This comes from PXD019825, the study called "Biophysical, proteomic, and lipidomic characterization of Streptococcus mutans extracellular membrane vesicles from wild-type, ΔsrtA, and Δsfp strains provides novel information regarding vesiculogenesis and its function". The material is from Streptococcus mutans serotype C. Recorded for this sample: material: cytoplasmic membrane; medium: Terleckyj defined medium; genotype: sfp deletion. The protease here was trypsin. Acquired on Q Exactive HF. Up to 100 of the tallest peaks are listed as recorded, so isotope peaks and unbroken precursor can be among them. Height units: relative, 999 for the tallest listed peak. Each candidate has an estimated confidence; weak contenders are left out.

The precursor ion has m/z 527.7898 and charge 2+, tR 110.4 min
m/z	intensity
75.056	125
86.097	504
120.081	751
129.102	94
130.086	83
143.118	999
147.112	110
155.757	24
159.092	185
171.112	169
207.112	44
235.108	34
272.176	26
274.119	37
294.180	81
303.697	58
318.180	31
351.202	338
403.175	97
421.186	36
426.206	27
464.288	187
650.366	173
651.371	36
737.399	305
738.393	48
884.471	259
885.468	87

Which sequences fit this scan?
GIFSWIGFK, 99%

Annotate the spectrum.
L/I immonium (86.10), F immonium (120.08), y1-H2O (129.10), y1-NH3 (130.09), a2 (143.12), y1 (147.11), W immonium (159.09), b2 (171.11), internal FS-CO (207.11), internal FS (235.11), internal SW (274.12), y2 (294.18), b3 (318.18), y3 (351.20), internal FSW-H2O (403.18), internal FSW (421.19), y4 (464.29), y5 (650.37), y5 M+1 (651.37), y6 (737.40), y7 (884.47), y7 M+1 (885.47)

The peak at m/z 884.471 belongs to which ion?
m/z 884.471 is identified as y7, representing the last 7 residues (FSWIGFK), charge 1+.